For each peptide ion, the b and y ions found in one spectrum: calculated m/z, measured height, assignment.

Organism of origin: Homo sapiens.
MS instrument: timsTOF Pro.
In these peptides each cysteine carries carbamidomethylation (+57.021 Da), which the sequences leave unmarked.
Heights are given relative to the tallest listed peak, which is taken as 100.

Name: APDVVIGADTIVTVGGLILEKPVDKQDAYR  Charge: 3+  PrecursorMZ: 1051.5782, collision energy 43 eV
383.193	31% "b4"
482.261	27% "b5"
595.345	86% "b6"
652.305	28% "y5"
674.846	48% "y11++"
901.494	100% "y16++"
1051.086	14% "y19++"
1052.562	72% "b11"
1091.548	12% "y9"
1107.628	26% "y20++"
1252.678	48% "b13"
1279.695	56% "y24++"

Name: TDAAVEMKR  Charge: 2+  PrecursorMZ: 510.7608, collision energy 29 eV
217.082	24% "b2"
288.119	32% "b3"
303.214	15% "y2"
359.156	21% "b4"
434.254	12% "y3"
563.297	100% "y4"
662.365	44% "y5"
733.403	9% "y6"
804.440	20% "y7"
919.467	16% "y8"

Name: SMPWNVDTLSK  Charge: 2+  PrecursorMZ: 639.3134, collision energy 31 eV
316.133	73% "b3"
347.229	27% "y3"
448.277	85% "y4"
563.304	86% "y5"
662.372	73% "y6"
776.415	85% "y7"
962.494	52% "y8"
1059.547	100% "y9"

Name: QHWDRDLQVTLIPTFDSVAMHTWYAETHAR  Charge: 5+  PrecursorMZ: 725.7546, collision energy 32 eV
342.675	65% "y6++"
452.204	37% "b3"
540.255	26% "b8++"
567.770	67% "y9++"
613.305	37% "y5"
640.313	100% "b10++"
684.342	48% "y6"
696.855	63% "b11++"
737.338	62% "y12++"
753.397	83% "b12++"
786.872	14% "y13++"
887.902	49% "y15++"
961.436	26% "y16++"
983.495	23% "b16++"
1033.485	26% "y8"
1392.702	36% "b11"

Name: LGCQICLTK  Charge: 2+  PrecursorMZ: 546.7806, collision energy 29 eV
248.160	69% "y2"
331.143	26% "b3"
361.245	56% "y3"
459.202	27% "b4"
521.275	100% "y4"
572.286	38% "b5"
634.359	57% "y5"
732.317	45% "b6"
762.418	87% "y6"
922.448	62% "y7"
946.448	10% "b8"
979.470	60% "y8"

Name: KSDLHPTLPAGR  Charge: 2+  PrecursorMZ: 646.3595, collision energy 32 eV
331.161	34% "b3"
400.230	54% "y4"
444.245	43% "b4"
513.314	89% "y5"
581.304	100% "b5"
614.362	69% "y6"
711.415	53% "y7"
779.405	39% "b7"
848.474	31% "y8"
1060.579	73% "b10"
1076.585	67% "y10"
1163.617	33% "y11"

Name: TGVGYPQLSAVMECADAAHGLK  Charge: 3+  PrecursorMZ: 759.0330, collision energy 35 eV
258.145	84% "b3"
260.197	15% "y2"
315.166	42% "b4"
317.218	9% "y3"
454.277	36% "y4"
471.727	32% "y9++"
478.230	100% "b5"
525.314	19% "y5"
575.282	15% "b6"
596.352	36% "y6"
601.768	23% "y11++"
686.821	27% "y13++"
711.378	28% "y7"
730.337	74% "y14++"
782.416	27% "y8"
786.879	46% "y15++"
816.425	39% "b8"
899.435	38% "y17++"
942.446	32% "y9"
974.494	10% "b10"
980.966	31% "y18++"
1009.477	19% "y19++"
1059.011	35% "y20++"
1071.489	21% "y10"
1073.563	28% "b11"
1202.529	40% "y11"
1301.598	27% "y12"
1372.635	41% "y13"
1459.667	19% "y14"
1572.751	32% "y15"

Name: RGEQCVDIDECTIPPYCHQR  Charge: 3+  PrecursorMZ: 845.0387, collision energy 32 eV
479.222	24% "y7++"
479.724	56% "b8++"
601.759	44% "b10++"
681.774	54% "b11++"
730.330	44% "b6"
730.824	100% "y11++"
732.298	40% "b12++"
845.357	37% "b7"
860.383	9% "y6"
957.436	26% "y7"
958.441	49% "b8"
1073.468	8% "b9"
1171.568	8% "y9"
1576.673	17% "b13"

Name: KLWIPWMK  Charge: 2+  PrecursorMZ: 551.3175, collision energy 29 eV
278.153	84% "y2"
428.266	72% "b3"
464.233	10% "y3"
541.350	31% "b4"
561.285	100% "y4"
638.402	12% "b5"
674.369	61% "y5"
824.482	62% "b6"
860.449	62% "y6"
955.522	57% "b7"
973.533	12% "y7"